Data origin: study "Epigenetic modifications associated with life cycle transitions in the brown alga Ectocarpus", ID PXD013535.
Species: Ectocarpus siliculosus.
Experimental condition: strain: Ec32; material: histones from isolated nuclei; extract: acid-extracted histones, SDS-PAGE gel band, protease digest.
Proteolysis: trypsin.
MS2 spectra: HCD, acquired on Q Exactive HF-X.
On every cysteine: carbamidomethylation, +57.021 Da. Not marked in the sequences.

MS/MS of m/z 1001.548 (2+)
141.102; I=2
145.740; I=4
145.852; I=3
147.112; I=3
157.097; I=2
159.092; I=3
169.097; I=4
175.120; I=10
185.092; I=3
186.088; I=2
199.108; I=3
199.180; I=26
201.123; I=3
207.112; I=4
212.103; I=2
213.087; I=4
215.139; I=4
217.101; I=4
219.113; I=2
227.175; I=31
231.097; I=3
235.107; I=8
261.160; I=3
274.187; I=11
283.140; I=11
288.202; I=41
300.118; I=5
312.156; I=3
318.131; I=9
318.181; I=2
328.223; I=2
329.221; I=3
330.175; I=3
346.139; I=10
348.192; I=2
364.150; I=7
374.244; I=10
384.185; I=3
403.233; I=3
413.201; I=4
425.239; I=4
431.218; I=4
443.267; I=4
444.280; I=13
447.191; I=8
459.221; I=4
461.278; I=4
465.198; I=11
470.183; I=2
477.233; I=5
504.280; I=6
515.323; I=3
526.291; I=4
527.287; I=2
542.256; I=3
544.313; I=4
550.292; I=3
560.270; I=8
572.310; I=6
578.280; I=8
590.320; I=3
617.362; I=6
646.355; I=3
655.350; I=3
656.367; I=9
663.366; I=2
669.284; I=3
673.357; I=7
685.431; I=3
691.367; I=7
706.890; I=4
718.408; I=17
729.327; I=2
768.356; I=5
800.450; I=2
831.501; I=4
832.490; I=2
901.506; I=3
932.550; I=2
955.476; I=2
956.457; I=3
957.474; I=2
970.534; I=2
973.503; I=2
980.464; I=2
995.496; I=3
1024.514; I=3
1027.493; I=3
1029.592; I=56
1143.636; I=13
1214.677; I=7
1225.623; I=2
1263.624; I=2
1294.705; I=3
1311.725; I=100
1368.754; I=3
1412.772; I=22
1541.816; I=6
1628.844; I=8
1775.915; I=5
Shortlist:
1) LIFSETPANPTLTLTDIR [99%]
Calculated monoisotopic mass: 2001.0783 Da; Share of listed intensity explained: 75%; Backbone bonds with an ion: 16 of 17; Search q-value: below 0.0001; Protein's organism: Ectocarpus siliculosus; Precursor neutral mass: 2001.081 Da; Residues the ladder does not order: none
Peaks accounted for: 141.102 (PA-CO internal); 169.097 (PA internal); 175.120 (y1); 186.088 (AN internal); 199.108 (TP internal); 199.180 (a2); 207.112 (FS-CO internal); 212.103 (NP internal); 213.087 (ET-H2O internal); 215.139 (TL internal); 227.175 (b2); 231.097 (ET internal); 235.107 (FS internal); 261.160 (IF internal); 283.140 (PAN internal); 288.202 (y2); 300.118 (SET-H2O internal); 318.131 (SET internal); 328.223 (LTL internal); 346.139 (FSE-H2O internal); 348.192 (IFS internal); 364.150 (FSE internal); 374.244 (b3); 384.185 (TPAN internal); 403.233 (y3); 443.267 (b4-H2O); 461.278 (b4); 465.198 (FSET internal); 477.233 (IFSE internal); 504.280 (y4); 572.310 (b5-H2O); 590.320 (b5); 617.362 (y5); 656.367 (y12^2); 673.357 (b6-H2O); 691.367 (b6); 706.890 (y13^2); 718.408 (y6); 831.501 (y7); 932.550 (y8); 973.503 (b9); 1029.592 (y9); 1143.636 (y10); 1214.677 (y11); 1294.705 (y12-NH3); 1311.725 (y12); 1412.772 (y13); 1541.816 (y14); 1628.844 (y15); 1775.915 (y16)